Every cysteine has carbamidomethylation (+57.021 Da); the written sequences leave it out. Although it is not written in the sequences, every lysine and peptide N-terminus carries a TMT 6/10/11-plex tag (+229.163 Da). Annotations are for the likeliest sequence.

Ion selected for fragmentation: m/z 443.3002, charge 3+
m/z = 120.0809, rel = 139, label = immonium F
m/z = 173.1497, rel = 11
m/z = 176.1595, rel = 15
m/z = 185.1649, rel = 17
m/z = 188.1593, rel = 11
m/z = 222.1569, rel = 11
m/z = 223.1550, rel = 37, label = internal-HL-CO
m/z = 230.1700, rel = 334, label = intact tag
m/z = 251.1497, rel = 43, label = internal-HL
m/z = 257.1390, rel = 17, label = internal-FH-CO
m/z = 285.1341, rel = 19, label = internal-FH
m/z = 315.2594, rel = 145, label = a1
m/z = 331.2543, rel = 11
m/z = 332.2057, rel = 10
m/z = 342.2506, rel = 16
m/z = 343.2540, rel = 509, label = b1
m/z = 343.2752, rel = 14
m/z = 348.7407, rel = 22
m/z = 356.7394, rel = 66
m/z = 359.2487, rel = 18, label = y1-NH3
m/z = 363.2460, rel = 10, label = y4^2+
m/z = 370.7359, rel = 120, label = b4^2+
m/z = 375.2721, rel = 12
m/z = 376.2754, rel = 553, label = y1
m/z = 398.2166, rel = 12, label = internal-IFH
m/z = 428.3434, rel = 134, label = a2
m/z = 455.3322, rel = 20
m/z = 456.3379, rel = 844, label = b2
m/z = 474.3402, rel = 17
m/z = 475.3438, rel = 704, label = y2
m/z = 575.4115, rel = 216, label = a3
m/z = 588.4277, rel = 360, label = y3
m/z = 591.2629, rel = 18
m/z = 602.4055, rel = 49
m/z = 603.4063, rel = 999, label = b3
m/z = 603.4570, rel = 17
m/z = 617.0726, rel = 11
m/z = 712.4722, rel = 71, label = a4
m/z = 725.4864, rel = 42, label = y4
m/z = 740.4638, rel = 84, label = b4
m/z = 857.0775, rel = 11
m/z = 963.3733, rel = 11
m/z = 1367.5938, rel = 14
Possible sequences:
  LIFHLVK 75%
  LLFHLVK 25%
The sequence fits with Ile and with Leu.
Observed mass: 1326.879 Da

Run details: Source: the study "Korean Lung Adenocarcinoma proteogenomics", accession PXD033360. The specimen is from Homo sapiens. The sample: material: lung tissue; clinical group: never-smoker lung adenocarcinoma without EGFR or ALK alteration; extract: tryptic peptides, high-pH reversed-phase fraction, global proteome; fraction: 15. Enzyme used for proteolysis: trypsin. Instrument: Q Exactive, HCD.